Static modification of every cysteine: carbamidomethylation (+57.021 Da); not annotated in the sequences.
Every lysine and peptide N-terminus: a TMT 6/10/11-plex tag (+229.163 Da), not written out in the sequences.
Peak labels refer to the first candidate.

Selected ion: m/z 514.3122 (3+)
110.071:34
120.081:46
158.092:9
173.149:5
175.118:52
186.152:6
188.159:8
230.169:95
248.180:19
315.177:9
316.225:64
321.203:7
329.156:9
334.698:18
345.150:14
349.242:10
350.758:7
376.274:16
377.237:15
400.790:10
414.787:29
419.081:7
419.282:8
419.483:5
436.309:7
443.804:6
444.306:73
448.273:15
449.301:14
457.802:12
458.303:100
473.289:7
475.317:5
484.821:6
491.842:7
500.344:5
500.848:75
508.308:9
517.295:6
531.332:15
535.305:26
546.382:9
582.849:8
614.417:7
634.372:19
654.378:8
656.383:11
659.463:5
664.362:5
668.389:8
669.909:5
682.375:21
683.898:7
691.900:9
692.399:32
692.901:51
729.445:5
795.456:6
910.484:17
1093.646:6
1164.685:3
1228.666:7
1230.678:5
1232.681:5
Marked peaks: 175.118 -> y1, 316.225 -> y3^2, 1093.646 -> y7, 1164.685 -> y8, 582.849 -> y8^2, 377.237 -> b1, 448.273 -> b2, 535.305 -> b3, 682.375 -> b4, 795.456 -> b5, 910.484 -> b6, 634.372 -> b7^2, 158.092 -> y1-NH3, 614.417 -> y3-NH3, 729.445 -> y4-NH3, 517.295 -> b3-H2O, 664.362 -> b4-H2O, 349.242 -> a1, 654.378 -> a4, 508.308 -> precursor-H2O^3, 120.081 -> F immonium, 230.169 -> intact tag
Shortlist:
#1 FASFIDKVR	0.99
Calculated mass: 1539.9179 Da | Precursor error: -2.0 ppm | Share of listed intensity explained: 39% | Observed mass: 1539.915 Da | Order not fixed by the main ion series: none

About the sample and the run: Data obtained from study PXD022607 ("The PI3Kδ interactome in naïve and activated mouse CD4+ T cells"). The specimen is from Mus musculus. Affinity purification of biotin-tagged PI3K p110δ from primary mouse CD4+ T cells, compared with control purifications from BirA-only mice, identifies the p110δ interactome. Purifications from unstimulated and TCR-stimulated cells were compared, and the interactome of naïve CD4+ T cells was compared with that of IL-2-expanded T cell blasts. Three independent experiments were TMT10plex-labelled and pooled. Experimental condition: material: CD4+ T cell blasts; extract: streptavidin affinity purification; mixed: p110δ-AviTag vs control pull-down, unstimulated vs TCR-stimulated. Digestion of the proteins employed trypsin. Run on Q Exactive Plus, fragmented with HCD.